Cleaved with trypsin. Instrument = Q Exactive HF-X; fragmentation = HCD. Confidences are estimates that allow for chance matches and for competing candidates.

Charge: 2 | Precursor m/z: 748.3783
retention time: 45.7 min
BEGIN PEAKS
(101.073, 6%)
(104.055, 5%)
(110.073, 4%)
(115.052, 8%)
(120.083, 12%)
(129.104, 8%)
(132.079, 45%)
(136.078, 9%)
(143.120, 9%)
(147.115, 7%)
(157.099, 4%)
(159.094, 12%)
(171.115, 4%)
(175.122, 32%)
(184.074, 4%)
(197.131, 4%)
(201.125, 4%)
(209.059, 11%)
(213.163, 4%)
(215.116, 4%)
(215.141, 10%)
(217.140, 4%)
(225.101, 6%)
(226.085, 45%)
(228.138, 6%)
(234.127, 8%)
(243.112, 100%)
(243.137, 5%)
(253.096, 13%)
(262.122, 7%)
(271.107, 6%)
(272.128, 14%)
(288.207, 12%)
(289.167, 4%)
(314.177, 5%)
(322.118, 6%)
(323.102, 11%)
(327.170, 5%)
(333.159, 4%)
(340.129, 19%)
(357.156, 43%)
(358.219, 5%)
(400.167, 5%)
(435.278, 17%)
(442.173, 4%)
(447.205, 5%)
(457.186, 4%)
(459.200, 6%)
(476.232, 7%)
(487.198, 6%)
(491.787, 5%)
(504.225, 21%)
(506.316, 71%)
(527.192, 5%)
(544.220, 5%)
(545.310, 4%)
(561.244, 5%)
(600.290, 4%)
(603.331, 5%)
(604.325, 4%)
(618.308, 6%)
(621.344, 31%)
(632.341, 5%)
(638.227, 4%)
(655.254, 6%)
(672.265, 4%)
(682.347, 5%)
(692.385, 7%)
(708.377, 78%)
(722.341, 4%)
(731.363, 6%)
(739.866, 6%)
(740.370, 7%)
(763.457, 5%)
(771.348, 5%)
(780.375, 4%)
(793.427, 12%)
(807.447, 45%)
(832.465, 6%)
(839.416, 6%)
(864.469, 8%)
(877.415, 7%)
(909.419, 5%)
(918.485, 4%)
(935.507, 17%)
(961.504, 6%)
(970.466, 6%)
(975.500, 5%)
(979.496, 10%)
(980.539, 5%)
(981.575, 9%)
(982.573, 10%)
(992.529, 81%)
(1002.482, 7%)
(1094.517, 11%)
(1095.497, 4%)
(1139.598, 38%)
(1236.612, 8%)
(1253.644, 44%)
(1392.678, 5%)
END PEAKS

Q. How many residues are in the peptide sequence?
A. Its length is 13 residues.

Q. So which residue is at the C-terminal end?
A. R, that is, arginine.

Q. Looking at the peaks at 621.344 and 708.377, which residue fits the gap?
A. The match is serine (S): gap 87.033, residue mass 87.032.

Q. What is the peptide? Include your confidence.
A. NQNFGQVSN[+0.9840]AFIR (confident, 99%)

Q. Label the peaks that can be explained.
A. 101.073 [immonium Q] | 120.083 [immonium F] | 175.122 [y1] | 215.116 [a2] | 225.101 [b2-H2O] | 226.085 [b2-NH3] | 228.138 [QV internal] | 234.127 [NF-CO internal] | 243.112 [b2] | 262.122 [NF internal] | 288.207 [y2] | 333.159 [FGQ internal] | 340.129 [b3-NH3] | 357.156 [b3] | 435.278 [y3] | 447.205 [QNFG internal] | 476.232 [a4] | 487.198 [b4-NH3] | 504.225 [b4] | 506.316 [y4] | 544.220 [b5-NH3] | 561.244 [b5] | 621.344 [y5] | 682.347 [y12-H2O^2] | 708.377 [y6] | 739.866 [parent-NH3^2] | 740.370 [parent-NH3^2 iso1] | 771.348 [b7-NH3] | 807.447 [y7] | 918.485 [y8-NH3] | 935.507 [y8] | 975.500 [y9-NH3] | 992.529 [y9] | 1139.598 [y10] | 1236.612 [y11-NH3] | 1253.644 [y11]

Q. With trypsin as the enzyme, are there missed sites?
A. Count: 0.

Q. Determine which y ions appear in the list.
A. y1, y2, y3, y4, y5, y6, y7, y8, y9, y10 and y11.